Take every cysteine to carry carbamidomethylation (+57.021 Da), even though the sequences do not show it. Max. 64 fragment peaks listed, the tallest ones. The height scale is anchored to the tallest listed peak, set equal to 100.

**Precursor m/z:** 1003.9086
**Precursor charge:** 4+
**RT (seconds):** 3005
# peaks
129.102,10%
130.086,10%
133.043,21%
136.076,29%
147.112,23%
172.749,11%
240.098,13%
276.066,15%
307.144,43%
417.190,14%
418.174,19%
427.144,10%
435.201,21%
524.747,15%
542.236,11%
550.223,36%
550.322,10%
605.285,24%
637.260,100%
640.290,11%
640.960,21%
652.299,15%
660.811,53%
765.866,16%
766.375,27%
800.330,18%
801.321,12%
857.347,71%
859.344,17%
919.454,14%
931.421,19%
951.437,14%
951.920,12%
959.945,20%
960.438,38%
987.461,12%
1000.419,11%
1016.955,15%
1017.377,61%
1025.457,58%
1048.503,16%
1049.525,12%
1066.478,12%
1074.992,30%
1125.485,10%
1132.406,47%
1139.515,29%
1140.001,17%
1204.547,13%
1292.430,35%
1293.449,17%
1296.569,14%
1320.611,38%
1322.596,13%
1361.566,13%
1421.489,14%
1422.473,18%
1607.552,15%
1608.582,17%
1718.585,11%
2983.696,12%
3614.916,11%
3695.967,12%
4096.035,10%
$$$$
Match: KRNNCFVESGQPICGNGMVEQGEECDCGYSDQCK
Confidence in the match: secure
Also possible: -
Mods: only the fixed ones; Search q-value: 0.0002; Protein's organism: Homo sapiens; Precursor neutral mass: 4011.605 Da
Annotated peaks: 129.10 = y(1)-H2O; 130.09 = y(1)-NH3; 133.04 = imm(C(cam)); 136.08 = imm(Y); 147.11 = y(1); 276.07 = CD internal; 307.14 = y(2); 417.19 = y(3)-H2O; 418.17 = y(3)-NH3; 435.20 = y(3); 524.75 = b(8)++; 542.24 = PICGN internal; 550.22 = y(4); 637.26 = y(5); 640.29 = b(17)+++; 652.30 = b(11)-NH3++; 660.81 = b(11)++; 765.87 = b(13)++; 800.33 = y(6); 857.35 = y(7); 919.45 = b(7); 931.42 = b(16)++; 951.44 = b(17)-NH3++; 959.95 = b(17)++; 960.44 = b(17)++ iso1; 1016.96 = b(18)-NH3++; 1017.38 = y(8); 1025.46 = b(18)++; 1048.50 = b(8); 1066.48 = b(19)-NH3++; 1074.99 = b(19)++; 1132.41 = y(9); 1139.52 = b(20)++; 1292.43 = y(10); 1296.57 = b(23)++; 1320.61 = b(11); 1421.49 = y(11); 1607.55 = y(13); 1718.59 = y(14)-NH3

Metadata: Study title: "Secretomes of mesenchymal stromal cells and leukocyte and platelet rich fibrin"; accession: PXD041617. The sample analysed here came from Homo sapiens. Conditioned media (48 h supplement-free culture or L-PRF), 3 kDa ultrafiltration, BCA assay, 10 µg protein trypsin digested; 0.5 µg peptides on Ultimate 3000 nano-LC with Orbitrap Exploris 480, label-free quantitation. Experimental condition: material: L-PRF conditioned medium; extract: conditioned medium, 3 kDa ultrafiltration. The digestion used trypsin. Fragment ions were generated by HCD.